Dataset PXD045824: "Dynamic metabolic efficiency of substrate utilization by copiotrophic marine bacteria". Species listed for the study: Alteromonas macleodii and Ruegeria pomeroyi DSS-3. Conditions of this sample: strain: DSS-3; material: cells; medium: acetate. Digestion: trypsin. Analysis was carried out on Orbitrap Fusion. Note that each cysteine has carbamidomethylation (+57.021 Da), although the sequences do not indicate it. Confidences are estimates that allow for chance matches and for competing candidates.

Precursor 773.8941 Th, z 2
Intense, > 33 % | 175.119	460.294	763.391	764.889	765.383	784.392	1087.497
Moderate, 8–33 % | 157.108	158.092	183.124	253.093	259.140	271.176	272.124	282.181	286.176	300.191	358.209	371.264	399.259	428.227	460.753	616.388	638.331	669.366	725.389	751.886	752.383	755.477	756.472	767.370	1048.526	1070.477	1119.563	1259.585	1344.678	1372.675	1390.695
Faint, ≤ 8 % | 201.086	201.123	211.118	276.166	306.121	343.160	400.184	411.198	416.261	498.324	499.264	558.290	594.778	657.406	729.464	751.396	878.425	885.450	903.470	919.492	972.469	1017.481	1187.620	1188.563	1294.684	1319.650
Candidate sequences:
- RAAEAGIDTSDTALR (99%)
Modified residues: none
Formula: C62H107N21O25
Calculated mass: 1545.7747 Da
Precursor error: -0.7 ppm
Bond coverage: 12 of 14
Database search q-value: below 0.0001
Organism: Ruegeria pomeroyi
Neutral mass: 1545.774 Da
Order not fixed by the main ion series: A3-E4, G6-I7
Matched peaks: 157.108: y1-H2O; 158.092: y1-NH3; 175.119: y1; 201.086: internal-AE; 211.118: b2-NH3; 271.176: y2-NH3; 272.124: internal-AAE; 286.176: internal-TAL; 343.160: internal-AAEA; 411.198: b4-NH3; 428.227: b4; 460.294: y4; 499.264: b5; 558.290: y5-NH3; 594.778: b12^2; 669.366: b7; 763.391: y7; 764.889: prec-H2O^2; 765.383: prec-NH3^2; 767.370: b8-NH3; 784.392: b8; 878.425: y8; 885.450: b9; 972.469: b10; 1048.526: y10; 1070.477: b11-NH3; 1087.497: b11; 1119.563: y11; 1188.563: b12; 1259.585: b13; 1319.650: y13; 1344.678: a14; 1372.675: b14; 1390.695: y14